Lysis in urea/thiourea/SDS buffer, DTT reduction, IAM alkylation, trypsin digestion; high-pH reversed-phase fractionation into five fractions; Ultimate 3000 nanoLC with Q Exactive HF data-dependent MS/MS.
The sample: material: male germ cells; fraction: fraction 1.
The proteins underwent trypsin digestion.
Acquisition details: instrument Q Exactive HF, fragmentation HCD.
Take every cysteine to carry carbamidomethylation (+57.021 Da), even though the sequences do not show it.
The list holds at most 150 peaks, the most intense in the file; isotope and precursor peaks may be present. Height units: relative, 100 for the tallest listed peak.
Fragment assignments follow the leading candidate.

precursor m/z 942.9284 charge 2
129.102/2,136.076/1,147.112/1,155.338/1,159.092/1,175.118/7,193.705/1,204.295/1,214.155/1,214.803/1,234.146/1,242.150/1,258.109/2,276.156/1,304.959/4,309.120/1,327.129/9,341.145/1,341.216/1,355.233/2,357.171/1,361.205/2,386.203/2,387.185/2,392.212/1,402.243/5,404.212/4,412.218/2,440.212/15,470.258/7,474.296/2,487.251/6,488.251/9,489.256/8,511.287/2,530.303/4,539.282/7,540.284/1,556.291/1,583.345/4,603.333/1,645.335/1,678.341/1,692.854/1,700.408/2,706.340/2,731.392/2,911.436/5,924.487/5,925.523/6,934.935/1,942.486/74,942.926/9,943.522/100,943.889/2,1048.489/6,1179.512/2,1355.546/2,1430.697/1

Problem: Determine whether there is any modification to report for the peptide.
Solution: Affirmative: cyclisation to pyroglutamate on the N-terminus.

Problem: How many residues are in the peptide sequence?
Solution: Peptide length = 15 residues.

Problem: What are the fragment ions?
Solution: y1+ = 175.118 | y3+ = 402.243 | y4+ = 530.303 | y5+ = 645.335 | y7+ = 911.436 | y8+ = 1048.489 | y9+ = 1179.512 | b6+ = 706.340 | b11+ = 1355.546 | a6+ = 678.341 | parent++ = 942.926

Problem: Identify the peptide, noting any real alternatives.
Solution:
  (-17.03)-QLVMNHMHHEDQQVR	99%

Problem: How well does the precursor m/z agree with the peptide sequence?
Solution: -5.1 ppm, based on a calculated m/z of 942.9332.

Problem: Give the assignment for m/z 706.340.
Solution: Ion: b6+. m/z: 706.340. Corresponds to the first 6 residues (QLVMNH), charge 1+.

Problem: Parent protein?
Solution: V-type proton ATPase subunit H (Atp6v1h, Q8BVE3), residues 435 to 449.